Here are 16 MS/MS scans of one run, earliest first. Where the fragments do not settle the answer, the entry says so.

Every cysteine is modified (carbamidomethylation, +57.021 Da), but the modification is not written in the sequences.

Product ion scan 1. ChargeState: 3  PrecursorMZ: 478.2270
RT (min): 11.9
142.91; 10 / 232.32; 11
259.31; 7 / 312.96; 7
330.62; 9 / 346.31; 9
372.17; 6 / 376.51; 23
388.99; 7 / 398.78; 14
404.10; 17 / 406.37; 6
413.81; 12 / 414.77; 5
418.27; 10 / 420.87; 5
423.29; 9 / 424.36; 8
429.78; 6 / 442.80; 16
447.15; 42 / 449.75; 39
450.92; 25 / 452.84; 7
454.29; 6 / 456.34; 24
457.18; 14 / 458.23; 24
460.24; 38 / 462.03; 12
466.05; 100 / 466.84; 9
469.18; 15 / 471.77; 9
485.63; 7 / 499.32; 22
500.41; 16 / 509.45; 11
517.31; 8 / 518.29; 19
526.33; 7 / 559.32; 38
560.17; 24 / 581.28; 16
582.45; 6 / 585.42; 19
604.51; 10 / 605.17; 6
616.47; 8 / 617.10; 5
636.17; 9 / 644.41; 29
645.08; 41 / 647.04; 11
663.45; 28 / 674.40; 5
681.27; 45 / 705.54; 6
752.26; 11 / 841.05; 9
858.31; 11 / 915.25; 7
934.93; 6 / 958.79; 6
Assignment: KFSGNAM[Oxidation]YATNGR (95%)
Source protein: lipoate--protein ligase (C8U37_10170, A0A2T5IQX7); Organism: Trichococcus patagoniensis; Precursor neutral mass: 1431.659 Da
Explained peaks: y2 232.32, y3 346.31, b7(2+) 376.51, y4 447.15, b8(2+) 458.23, y5 518.29, b6 605.17, y6 681.27, b7 752.26, b8 915.25

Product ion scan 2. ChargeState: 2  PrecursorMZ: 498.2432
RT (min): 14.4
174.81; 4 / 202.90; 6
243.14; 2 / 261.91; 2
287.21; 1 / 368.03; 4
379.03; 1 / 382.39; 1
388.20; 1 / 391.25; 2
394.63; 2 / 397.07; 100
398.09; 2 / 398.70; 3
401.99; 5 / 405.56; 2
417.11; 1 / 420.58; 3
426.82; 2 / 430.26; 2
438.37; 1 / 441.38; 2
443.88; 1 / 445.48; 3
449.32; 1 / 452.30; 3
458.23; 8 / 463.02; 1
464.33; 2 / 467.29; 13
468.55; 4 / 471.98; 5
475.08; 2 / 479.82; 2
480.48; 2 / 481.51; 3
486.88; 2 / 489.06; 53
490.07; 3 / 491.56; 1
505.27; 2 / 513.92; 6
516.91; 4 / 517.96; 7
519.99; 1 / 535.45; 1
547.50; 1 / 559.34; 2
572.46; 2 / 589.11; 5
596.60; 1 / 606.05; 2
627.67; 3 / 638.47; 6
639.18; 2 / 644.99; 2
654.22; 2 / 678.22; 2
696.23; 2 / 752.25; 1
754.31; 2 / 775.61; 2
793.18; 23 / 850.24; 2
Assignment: TTPGTFSER (70%)
Precursor neutral mass: 994.472 Da
Explained peaks: b2 202.90, y7(2+) 397.07, b5 458.23, precursor-H2O(2+) 489.06, y7 793.18

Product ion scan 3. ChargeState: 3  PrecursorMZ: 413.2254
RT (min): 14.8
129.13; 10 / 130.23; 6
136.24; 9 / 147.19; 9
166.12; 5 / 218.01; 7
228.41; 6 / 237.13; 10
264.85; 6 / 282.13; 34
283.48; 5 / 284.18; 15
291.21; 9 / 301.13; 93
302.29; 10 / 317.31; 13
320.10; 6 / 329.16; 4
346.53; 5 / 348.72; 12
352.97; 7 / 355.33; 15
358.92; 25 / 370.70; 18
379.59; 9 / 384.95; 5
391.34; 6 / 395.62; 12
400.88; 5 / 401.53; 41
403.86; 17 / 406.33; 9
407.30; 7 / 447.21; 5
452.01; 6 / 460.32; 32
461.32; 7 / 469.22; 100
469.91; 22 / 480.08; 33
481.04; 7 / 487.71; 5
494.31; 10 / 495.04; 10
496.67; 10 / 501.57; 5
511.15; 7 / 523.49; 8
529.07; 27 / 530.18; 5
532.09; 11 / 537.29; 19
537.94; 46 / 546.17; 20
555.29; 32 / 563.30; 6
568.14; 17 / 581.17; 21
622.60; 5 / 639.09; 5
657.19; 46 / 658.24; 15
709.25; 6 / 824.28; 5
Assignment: YHIDKTYVAK (99%)
Source protein: Pseudouridine synthase (C8U37_10762, A0A2T5ILJ4); Organism: Trichococcus patagoniensis; Precursor neutral mass: 1236.654 Da
Explained peaks: y2 218.01, y6(3+) 237.13, y5-H2O(2+) 282.13, y5(2+) 291.21, b2 301.13, b5(2+) 329.16, y6(2+) 355.33, b6-H2O(2+) 370.70, b6(2+) 379.59, y8(2+) 469.22, y4 480.08, y4 iso1 481.04, b4 529.07, b4 iso1 530.18, b9-H2O(2+) 537.29, y9(2+) 537.94, b9(2+) 546.17, y5 581.17, b5 657.19, b5 iso1 658.24, y6 709.25, y7 824.28

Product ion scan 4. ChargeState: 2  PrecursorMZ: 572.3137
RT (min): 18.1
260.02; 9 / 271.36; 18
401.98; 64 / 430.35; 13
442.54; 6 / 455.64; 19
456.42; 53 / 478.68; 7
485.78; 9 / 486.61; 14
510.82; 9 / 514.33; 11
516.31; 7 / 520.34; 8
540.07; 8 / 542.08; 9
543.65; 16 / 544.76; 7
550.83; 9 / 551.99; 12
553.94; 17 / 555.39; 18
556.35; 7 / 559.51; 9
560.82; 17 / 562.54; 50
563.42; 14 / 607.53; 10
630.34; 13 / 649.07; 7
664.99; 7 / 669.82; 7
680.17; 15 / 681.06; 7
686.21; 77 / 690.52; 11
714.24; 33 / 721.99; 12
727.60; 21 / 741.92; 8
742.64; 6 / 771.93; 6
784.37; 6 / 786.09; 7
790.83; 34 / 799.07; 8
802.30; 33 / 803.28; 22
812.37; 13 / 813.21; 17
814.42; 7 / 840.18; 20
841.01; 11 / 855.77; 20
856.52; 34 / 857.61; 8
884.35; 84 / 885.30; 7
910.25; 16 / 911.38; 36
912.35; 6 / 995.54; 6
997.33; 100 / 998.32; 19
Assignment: MRPEAEVALK (95%)
Source protein: Phosphate ABC transporter ATP-binding protein (PhoT family) (C8U37_106145, A0A2T5IMF4); Organism: Trichococcus patagoniensis; Precursor neutral mass: 1142.613 Da
Explained peaks: y2 or a2 260.02, y4 430.35, b4 514.33, y5 559.51, y6 630.34, b6 714.24, b7 813.21, y8 856.52, y8 iso1 857.61, b8 884.35, b8 iso1 885.30, y9-NH3 995.54, b9 997.33, b9 iso1 998.32

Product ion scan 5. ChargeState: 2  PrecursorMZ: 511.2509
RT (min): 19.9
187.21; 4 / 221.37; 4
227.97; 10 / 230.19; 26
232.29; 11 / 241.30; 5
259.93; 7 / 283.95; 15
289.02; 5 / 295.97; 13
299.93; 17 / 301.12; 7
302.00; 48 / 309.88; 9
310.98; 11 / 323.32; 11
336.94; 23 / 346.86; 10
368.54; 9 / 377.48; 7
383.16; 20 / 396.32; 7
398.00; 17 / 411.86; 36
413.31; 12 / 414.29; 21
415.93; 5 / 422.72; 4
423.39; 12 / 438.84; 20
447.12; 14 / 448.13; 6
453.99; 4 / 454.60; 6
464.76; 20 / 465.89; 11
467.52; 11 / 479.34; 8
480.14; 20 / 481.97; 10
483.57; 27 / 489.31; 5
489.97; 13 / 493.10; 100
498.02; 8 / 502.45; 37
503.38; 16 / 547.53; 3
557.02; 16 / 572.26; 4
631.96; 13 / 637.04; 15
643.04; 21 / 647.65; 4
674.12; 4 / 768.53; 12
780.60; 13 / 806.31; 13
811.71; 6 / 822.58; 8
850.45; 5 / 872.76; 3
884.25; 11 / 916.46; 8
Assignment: unidentified
Precursor neutral mass: 1020.487 Da

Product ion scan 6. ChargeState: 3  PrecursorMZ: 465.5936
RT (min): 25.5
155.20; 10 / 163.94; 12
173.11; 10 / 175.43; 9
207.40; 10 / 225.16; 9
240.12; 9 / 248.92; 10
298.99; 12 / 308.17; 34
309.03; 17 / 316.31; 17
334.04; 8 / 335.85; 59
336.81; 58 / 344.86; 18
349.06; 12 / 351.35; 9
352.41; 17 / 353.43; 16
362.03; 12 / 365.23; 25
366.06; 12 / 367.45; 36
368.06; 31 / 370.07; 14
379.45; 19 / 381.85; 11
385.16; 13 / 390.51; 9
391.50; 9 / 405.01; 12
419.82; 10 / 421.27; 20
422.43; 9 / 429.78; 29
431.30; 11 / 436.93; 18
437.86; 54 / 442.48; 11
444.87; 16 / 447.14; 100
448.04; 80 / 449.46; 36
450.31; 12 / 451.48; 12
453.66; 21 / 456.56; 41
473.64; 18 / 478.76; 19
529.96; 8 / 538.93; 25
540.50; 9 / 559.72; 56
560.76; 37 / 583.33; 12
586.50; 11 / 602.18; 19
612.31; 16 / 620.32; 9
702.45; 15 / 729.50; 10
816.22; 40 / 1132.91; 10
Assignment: YLTASLDQSLKR (45%)
Precursor neutral mass: 1393.759 Da
Explained peaks: a4 or y7-H2O(2+) 421.27, b4-H2O 431.30, b8-H2O(2+) 437.86, b8(2+) 447.14, b4 449.46, b4 iso1 450.31, y8(2+) 473.64, y10(2+) 559.72

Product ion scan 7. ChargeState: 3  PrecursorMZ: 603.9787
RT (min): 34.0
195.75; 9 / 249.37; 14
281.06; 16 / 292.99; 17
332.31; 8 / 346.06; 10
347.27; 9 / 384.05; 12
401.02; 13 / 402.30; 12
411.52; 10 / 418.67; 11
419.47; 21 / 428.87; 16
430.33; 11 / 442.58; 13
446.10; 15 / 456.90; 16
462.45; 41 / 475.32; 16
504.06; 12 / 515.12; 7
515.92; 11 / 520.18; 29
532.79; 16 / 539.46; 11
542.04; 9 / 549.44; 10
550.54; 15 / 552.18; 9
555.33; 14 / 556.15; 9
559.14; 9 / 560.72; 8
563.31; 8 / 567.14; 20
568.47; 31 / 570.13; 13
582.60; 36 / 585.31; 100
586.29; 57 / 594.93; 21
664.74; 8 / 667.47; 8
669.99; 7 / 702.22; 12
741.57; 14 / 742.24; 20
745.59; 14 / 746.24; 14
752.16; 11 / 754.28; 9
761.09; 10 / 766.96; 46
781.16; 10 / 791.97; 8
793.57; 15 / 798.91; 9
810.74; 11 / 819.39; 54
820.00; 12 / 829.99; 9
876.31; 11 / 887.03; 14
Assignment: TAGDKLDADIM[Oxidation]NFVKR (98%)
Source protein: Cell shape-determining protein MreB (mreB, A0A2T5IN65); Organism: Trichococcus patagoniensis; Precursor neutral mass: 1808.914 Da
Explained peaks: y3 402.30, y7(2+) 462.45, y4 549.44, y9(2+) 555.33, b14(2+) or b8-H2O 754.28, y14(2+) 819.39

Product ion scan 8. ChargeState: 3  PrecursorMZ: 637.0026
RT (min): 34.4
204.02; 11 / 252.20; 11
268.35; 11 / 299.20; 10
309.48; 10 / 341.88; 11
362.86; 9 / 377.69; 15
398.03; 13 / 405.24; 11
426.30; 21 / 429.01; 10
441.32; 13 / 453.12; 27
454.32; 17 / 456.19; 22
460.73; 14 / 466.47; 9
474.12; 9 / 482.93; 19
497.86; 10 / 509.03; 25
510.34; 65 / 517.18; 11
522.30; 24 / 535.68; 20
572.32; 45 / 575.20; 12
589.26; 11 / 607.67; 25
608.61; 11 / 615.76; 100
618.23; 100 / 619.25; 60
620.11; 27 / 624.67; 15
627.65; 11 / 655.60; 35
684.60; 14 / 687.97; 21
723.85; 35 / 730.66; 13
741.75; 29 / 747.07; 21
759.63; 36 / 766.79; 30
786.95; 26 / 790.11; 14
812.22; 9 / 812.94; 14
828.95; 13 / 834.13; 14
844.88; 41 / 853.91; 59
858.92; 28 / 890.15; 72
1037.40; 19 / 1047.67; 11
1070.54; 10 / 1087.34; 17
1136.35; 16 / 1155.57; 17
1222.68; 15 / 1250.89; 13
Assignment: unidentified
Precursor neutral mass: 1907.986 Da

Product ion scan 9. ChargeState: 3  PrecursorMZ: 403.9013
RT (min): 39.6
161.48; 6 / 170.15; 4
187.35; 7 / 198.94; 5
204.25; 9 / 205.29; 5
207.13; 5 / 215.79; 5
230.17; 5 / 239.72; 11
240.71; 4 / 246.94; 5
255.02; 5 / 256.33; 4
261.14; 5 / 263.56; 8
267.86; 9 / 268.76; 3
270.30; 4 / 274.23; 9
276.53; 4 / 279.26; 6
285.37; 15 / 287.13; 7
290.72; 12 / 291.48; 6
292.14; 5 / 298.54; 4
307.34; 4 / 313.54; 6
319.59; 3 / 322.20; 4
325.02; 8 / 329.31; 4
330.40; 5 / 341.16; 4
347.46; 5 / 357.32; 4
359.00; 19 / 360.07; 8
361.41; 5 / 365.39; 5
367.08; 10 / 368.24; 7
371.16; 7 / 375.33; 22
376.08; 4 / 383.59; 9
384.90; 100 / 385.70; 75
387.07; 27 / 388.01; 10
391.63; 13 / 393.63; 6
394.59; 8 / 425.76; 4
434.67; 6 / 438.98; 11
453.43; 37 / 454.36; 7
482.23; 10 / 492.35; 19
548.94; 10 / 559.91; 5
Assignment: unknown
Precursor neutral mass: 1208.682 Da

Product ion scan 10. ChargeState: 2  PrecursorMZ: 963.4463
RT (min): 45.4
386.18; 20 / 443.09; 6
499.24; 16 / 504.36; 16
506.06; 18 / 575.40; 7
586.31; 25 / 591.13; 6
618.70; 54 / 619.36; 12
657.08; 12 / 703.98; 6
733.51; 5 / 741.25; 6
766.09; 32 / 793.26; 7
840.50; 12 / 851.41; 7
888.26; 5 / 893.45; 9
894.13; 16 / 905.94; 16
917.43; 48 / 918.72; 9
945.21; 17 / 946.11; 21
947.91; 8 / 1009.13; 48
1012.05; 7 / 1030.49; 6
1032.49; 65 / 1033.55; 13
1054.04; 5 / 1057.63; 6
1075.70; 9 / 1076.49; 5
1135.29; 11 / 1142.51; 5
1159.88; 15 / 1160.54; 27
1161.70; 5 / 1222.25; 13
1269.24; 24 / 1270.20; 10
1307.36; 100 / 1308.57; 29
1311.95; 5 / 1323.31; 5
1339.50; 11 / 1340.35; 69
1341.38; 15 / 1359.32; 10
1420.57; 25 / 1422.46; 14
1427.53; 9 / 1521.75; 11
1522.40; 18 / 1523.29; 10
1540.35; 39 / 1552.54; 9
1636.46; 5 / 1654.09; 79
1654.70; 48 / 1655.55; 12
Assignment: DMQMIFQDPYASLNPR (99%)
Source protein: Oligopeptide transport system ATP-binding protein (C8U37_10838, A0A2T5IKX5); Organism: Trichococcus patagoniensis; Precursor neutral mass: 1924.878 Da
Explained peaks: y3 386.18, y4 499.24, b4 506.06, y5 586.31, a5 591.13, b5 619.36, y6 657.08, b6 766.09, y14(2+) 840.50, b7 894.13, y15(2+) 905.94, y8 917.43, b8 1009.13, y9 1032.49, y9 iso1 1033.55, y10-H2O 1142.51, y10 1160.54, y10 iso1 1161.70, b10 1269.24, b10 iso1 1270.20, y11 1307.36, b11-NH3 1323.31, b11 1340.35, b11 iso1 1341.38, y12 1420.57, b12 1427.53, b13-H2O 1522.40, b13-H2O iso1 1523.29, b13 1540.35, b14-H2O 1636.46, b14 1654.70, b14 iso1 1655.55

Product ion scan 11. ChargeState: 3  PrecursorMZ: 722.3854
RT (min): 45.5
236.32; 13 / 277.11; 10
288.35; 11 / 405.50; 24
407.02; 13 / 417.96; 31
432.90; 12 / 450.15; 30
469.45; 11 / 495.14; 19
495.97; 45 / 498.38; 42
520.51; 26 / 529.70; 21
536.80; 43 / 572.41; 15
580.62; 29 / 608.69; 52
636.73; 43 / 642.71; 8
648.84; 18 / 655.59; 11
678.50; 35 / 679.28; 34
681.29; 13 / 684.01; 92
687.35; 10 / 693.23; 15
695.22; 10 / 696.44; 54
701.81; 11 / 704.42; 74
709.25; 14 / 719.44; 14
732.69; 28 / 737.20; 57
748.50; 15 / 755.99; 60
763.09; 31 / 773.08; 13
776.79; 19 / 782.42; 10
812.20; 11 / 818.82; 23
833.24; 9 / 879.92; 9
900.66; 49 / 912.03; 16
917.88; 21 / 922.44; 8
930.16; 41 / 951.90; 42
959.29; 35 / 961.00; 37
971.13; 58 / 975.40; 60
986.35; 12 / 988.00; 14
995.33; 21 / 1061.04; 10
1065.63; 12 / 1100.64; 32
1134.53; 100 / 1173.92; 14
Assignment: none found
Precursor neutral mass: 2164.134 Da

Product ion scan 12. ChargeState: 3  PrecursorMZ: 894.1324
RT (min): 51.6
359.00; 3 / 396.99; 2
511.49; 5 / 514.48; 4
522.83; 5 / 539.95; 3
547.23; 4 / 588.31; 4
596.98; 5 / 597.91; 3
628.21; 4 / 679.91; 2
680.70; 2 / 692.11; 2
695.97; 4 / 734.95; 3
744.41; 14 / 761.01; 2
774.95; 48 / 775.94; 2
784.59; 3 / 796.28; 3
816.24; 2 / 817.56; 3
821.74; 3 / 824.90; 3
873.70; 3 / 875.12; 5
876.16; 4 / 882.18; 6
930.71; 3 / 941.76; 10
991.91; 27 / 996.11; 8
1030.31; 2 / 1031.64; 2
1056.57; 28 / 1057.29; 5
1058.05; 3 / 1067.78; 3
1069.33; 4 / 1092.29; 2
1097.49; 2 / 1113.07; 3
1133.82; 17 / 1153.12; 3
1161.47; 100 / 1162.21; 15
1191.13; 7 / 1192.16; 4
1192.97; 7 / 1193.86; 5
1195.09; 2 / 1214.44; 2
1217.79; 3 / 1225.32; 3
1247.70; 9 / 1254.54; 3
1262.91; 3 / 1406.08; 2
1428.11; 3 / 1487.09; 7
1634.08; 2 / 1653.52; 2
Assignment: ETQPIETTGELVEIIKDCIPAPAR (99%)
Source protein: Ribosomal RNA small subunit methyltransferase H (rsmH, A0A2T5IR35); Organism: Trichococcus patagoniensis; Precursor neutral mass: 2679.375 Da
Explained peaks: y5 511.49, y12(2+) 692.11, y21(3+) 774.95, y7 784.59, y17(2+) 941.76, y18(2+) 991.91, y19(2+) 1056.57, y20(2+) 1113.07, b20(2+) 1133.82, y21(2+) 1161.47

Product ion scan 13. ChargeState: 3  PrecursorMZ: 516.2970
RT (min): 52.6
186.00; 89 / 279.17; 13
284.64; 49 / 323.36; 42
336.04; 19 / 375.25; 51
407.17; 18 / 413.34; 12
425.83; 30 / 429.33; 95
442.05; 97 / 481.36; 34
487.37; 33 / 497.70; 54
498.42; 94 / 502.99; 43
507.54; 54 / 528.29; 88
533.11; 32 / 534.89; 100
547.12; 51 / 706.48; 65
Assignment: no peptide assigned
Precursor neutral mass: 1545.869 Da

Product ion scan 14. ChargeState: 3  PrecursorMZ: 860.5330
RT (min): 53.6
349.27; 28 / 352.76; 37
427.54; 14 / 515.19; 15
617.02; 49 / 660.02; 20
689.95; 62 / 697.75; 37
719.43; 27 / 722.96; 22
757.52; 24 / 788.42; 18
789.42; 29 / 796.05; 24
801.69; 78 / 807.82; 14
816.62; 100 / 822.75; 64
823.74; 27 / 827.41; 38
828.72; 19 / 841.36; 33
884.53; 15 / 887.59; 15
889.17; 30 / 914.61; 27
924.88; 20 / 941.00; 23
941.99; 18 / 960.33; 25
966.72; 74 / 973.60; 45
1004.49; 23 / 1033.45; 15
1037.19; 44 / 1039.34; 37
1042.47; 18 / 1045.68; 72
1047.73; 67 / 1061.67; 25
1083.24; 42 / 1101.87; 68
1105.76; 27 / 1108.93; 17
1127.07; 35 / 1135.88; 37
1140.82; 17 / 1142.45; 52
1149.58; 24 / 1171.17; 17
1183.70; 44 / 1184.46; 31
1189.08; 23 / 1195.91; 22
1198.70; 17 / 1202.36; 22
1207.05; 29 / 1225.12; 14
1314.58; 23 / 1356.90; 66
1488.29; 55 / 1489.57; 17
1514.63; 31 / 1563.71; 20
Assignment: unknown
Precursor neutral mass: 2578.577 Da

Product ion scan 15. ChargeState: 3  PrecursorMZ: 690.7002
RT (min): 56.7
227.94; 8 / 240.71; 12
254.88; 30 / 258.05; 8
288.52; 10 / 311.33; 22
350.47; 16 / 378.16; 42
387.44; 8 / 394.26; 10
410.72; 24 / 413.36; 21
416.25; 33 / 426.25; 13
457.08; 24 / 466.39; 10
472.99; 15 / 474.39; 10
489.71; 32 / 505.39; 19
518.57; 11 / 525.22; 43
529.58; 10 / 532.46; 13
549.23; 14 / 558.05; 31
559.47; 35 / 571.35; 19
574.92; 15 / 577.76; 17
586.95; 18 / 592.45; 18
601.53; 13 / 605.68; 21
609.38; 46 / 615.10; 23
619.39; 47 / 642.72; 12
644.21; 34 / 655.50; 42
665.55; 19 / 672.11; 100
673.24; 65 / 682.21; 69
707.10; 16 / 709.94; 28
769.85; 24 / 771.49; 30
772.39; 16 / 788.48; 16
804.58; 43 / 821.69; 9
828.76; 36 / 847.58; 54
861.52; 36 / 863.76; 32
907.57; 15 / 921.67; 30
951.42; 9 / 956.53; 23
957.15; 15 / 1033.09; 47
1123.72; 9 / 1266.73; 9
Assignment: DIDLTRLEQDVQDIAGLR (85%)
Source protein: Putative GTP pyrophosphokinase (C8U37_10178, A0A2T5IQZ2); Organism: Trichococcus patagoniensis; Precursor neutral mass: 2069.079 Da
Explained peaks: y4 416.25, b4 457.08, b5 or y10(2+) 558.05, y6 644.21, b13(2+) 771.49, y15(2+) or b15(2+) 863.76, y16(2+) 921.67, b8 956.53

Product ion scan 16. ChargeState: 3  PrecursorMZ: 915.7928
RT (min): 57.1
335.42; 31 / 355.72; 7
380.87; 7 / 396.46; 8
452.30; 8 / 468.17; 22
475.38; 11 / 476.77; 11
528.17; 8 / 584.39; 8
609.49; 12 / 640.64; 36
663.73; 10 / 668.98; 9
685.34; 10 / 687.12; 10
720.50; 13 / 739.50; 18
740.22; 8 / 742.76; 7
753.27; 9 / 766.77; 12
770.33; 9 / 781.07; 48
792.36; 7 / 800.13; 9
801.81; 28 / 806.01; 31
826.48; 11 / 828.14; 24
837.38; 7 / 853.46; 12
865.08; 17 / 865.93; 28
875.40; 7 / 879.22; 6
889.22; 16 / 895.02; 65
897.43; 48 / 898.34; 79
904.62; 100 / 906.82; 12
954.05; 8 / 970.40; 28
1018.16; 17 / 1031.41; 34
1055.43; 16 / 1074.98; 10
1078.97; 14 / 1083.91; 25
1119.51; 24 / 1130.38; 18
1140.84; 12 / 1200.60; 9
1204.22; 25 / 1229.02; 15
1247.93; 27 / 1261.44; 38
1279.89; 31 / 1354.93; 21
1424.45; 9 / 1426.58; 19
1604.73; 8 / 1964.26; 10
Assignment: VGM[Oxidation]VFQQPNPFPFSVFDNVAYGLR (60%)
Precursor neutral mass: 2744.357 Da
Explained peaks: b8(2+) 452.30, y9(2+) 528.17, y12-H2O(2+) 685.34, y13(2+) 742.76, b13(2+) 753.27, y7 792.36, b15-H2O(2+) 837.38, y15(2+) 865.08, a8 875.40, y17(2+) 970.40, b19-H2O(2+) 1074.98, b19(2+) 1083.91, b20(2+) 1119.51, b11 1261.44

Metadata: Taxonomy: Trichococcus patagoniensis. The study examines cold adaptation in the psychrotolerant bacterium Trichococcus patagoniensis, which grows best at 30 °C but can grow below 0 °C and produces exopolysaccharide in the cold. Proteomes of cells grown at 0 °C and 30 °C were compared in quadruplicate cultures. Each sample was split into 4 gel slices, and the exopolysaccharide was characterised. The sample: strain: DSM 18806T; material: cells; treatment: growth at 30 °C; extract: French press lysate, in-gel tryptic digest; fraction: gel slice c. The protein sample was treated with trypsin for digestion. Fragmentation: CID; instrument: LTQ Orbitrap. Fragment m/z values are accurate only to about 0.5.